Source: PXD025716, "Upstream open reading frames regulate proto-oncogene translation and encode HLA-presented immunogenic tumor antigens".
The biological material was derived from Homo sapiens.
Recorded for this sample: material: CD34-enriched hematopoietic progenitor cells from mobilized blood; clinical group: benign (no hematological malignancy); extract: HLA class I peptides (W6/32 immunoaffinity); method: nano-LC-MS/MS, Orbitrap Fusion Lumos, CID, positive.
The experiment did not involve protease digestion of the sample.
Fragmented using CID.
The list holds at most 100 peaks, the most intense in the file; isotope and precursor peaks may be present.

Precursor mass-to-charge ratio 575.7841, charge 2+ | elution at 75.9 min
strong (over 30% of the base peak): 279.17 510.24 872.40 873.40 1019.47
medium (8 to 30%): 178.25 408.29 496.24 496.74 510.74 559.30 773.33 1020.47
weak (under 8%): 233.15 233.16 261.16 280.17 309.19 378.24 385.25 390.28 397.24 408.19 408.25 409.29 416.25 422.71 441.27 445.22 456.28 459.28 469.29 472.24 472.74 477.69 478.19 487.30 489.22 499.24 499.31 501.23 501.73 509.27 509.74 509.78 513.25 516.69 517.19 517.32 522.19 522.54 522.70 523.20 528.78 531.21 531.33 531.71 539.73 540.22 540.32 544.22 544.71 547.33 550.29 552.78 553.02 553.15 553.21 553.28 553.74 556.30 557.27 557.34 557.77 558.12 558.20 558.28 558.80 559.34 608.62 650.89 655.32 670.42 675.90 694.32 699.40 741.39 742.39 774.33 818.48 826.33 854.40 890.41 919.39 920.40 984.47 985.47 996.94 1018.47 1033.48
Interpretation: FLDHEMVFL
Certainty: near certain, 99%
PTMs: none
Precursor mass error: +0.7 ppm
Intensity explained: 54%
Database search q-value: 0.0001
Measured neutral mass: 1149.554 Da
Residues whose order the peaks leave open: F1-L2, D3-H4
What each peak is:
  872.40 b7+
  1019.47 b8+
  510.24 b8++
  279.17 y2+
  873.40 b7+ isotope
  1020.47 b8+ isotope
  510.74 b8++ isotope
  773.33 b6+
  501.23 b8-H2O++
  774.33 b6+ isotope
  233.16 a2+
  501.73 b8-H2O++ isotope
  378.24 y3+
  890.41 y7+
  280.17 y2+ isotope
  985.47 y8-H2O+
  513.25 b4+
  261.16 b2+
  509.27 y4+
  854.40 b7-H2O+